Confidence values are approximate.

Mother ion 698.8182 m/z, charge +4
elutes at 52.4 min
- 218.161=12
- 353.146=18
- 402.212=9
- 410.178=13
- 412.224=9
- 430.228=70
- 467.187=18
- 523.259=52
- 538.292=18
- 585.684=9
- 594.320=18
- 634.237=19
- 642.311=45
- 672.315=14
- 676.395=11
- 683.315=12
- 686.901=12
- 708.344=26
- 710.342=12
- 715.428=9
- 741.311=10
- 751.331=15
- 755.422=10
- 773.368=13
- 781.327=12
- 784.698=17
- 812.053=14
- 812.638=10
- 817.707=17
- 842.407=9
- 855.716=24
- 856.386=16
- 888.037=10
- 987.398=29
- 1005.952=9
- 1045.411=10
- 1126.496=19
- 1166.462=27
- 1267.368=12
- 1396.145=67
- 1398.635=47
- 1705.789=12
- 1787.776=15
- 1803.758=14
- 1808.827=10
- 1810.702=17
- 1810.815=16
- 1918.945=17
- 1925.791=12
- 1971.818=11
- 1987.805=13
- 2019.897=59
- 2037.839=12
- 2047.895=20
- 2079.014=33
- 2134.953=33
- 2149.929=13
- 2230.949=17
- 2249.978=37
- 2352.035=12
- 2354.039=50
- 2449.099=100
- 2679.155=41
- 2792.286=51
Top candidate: unassigned

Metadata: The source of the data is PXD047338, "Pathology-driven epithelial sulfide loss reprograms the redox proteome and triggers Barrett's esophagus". Species sampled: Homo sapiens. Sample conditions: material: esophageal biopsy. Digestion was done with trypsin. Which instrument? timsTOF Pro 2.